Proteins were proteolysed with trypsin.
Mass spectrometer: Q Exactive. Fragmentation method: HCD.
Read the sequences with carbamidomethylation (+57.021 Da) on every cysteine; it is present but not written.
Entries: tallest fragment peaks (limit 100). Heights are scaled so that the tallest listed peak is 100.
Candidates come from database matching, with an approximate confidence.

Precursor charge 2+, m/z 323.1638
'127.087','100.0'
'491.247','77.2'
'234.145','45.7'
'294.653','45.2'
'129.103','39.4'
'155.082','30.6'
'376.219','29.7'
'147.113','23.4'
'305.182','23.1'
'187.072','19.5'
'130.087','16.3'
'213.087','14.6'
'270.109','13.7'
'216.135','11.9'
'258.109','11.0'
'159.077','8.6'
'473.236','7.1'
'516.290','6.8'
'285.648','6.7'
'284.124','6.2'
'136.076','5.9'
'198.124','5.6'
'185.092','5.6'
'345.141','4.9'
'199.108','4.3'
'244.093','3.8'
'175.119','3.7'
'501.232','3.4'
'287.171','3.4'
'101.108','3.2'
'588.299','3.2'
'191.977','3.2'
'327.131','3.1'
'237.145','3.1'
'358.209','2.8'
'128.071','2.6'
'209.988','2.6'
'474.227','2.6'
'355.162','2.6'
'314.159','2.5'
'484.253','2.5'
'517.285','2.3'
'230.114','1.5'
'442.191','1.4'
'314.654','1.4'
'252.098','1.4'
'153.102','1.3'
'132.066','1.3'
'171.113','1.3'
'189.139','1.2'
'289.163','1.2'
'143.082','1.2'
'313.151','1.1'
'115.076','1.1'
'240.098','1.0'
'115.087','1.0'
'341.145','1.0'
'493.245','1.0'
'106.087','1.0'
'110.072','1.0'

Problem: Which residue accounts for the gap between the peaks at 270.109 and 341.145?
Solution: Here the gap is 71.036, a match for alanine (A) with its residue mass of 71.037.

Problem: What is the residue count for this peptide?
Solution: 7 residues.

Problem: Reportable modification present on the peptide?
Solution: No, none to report.

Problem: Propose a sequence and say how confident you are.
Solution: GPDAASK - very strong, 99%

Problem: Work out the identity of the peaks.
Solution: 127.09 (a2+) | 491.25 (y5+) | 234.15 (y2+) | 294.65 (y6++) | 129.10 (y1-H2O+) | 155.08 (b2+) | 376.22 (y4+) | 147.11 (y1+) | 305.18 (y3+) | 187.07 (int DA) | 130.09 (y1-NH3+) | 213.09 (int PD) | 270.11 (b3+) | 216.14 (y2-H2O+) | 258.11 (int DAA) | 159.08 (int AS) | 473.24 (y5-H2O+) | 285.65 (y6-H2O++) | 284.12 (int PDA) | 185.09 (int PD-CO) | 345.14 (int DAAS) | 287.17 (y3-H2O+) | 101.11 (immonium K) | 588.30 (y6+) | 358.21 (y4-H2O+) | 355.16 (int PDAA) | 314.16 (precursor-H2O++) | 230.11 (int AAS) | 442.19 (int PDAAS) | 314.65 (precursor-NH3++) | 252.10 (b3-H2O+) | 143.08 (int AA) | 313.15 (a4+) | 115.09 (int AA-CO) | 341.15 (b4+)

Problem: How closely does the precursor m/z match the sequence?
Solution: Using the theoretical m/z of 323.1638, one obtains an error of +0.1 ppm.

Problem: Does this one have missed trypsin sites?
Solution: No missed cleavages.